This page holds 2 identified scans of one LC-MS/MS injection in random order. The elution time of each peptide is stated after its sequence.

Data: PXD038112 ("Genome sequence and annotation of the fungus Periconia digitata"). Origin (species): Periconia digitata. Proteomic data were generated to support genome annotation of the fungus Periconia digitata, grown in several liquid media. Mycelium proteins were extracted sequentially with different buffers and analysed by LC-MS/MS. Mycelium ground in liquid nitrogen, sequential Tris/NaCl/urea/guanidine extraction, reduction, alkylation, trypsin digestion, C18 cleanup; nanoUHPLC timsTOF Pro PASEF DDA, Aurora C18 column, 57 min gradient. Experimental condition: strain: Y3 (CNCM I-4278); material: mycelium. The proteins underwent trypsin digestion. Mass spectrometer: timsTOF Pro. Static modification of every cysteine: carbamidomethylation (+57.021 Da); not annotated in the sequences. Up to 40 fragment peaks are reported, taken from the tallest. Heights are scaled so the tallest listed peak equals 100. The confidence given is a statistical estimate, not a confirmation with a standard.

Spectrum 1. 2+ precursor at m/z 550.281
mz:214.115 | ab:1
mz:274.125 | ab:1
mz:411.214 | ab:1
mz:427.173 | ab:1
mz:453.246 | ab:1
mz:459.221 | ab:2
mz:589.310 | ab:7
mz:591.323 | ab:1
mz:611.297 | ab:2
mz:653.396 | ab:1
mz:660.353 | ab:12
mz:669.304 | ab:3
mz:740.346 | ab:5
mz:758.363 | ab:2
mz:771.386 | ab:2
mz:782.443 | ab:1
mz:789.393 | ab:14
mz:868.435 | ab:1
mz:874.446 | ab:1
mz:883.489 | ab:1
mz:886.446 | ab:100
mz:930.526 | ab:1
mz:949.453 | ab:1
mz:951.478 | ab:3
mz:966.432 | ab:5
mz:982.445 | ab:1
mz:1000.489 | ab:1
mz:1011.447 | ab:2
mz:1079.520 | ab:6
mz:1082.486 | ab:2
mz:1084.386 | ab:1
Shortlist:
* VNPEALEEAK | 99%
Interpreted peaks: 589.310 = y5+, 660.353 = y6+, 789.393 = y7+, 886.446 = y8+, 1000.489 = y9+, 214.115 = b2+, 771.386 = y7-H2O+, 868.435 = y8-H2O+, 669.304 = internal PEALEE
Recorded at 15.2 min

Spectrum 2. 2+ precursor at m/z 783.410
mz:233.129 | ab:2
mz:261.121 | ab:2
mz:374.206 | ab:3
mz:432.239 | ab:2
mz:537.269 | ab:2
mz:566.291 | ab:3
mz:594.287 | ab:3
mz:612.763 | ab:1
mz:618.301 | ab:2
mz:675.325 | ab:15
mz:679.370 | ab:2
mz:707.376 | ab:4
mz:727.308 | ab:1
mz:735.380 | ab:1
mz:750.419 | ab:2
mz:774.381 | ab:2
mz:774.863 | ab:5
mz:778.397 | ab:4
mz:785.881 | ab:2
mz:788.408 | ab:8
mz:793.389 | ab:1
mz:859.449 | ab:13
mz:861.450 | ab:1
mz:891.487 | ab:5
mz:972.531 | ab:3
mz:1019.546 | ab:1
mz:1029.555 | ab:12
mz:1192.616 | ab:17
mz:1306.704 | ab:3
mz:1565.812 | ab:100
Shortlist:
* PYIYGLAIGGEEGVK | 99%
Interpreted peaks: 432.239 = y4+, 618.301 = y6+, 675.325 = y7+, 788.408 = y8+, 859.449 = y9+, 972.531 = y10+, 1029.555 = y11+, 1192.616 = y12+, 261.121 = b2+, 374.206 = b3+, 537.269 = b4+, 594.287 = b5+, 707.376 = b6+, 778.397 = b7+, 891.487 = b8+, 233.129 = a2+, 566.291 = a5+, 1565.812 = p+
Recorded at 33.2 min